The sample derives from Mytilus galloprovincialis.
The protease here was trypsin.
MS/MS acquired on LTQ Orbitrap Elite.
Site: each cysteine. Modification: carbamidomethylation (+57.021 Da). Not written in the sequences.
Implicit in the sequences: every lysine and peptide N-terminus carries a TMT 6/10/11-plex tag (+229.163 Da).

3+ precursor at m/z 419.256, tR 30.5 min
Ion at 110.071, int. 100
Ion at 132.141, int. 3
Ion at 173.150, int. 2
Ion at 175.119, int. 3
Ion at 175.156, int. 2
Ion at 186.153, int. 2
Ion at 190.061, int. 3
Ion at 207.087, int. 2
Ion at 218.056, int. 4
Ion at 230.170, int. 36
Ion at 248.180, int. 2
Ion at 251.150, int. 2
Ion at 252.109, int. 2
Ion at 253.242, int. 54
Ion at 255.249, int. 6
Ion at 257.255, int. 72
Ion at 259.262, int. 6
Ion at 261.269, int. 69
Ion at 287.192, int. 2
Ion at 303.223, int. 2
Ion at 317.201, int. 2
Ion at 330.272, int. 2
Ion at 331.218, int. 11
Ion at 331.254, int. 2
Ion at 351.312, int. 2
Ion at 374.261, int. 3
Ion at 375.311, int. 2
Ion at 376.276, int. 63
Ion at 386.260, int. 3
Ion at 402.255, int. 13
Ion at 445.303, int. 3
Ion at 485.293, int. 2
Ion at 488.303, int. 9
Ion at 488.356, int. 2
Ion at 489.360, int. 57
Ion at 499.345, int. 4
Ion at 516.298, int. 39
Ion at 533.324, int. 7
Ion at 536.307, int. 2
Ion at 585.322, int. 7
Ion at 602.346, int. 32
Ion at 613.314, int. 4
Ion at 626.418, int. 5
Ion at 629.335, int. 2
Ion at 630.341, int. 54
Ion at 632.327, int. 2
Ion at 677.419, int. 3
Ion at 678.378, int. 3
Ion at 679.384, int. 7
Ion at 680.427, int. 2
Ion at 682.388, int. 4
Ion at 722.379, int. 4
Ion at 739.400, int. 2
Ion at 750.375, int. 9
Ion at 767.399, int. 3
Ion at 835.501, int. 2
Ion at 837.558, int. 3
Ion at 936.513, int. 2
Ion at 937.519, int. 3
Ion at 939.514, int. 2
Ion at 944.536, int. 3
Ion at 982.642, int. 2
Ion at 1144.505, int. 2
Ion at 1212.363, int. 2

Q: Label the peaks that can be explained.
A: y1 376.276, y2 489.360, y3 626.418, b1 331.218, b2 402.255, b3 516.298, b4 630.341, b5 767.399, b4-NH3 613.314, b5-NH3 750.375, a1 303.223, a2 374.261, a3 488.303, a4 602.346, a5 739.400, internal HL 251.150, internal NH 252.109, imm. H 110.071, whole tag 230.170

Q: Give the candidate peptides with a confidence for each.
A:
1. TANNHLK, 99%

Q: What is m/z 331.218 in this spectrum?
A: Ion: b1. m/z: 331.218. Corresponds to the first residue (T), charge 1+.

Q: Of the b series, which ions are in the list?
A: b1, b2, b3, b4 and b5.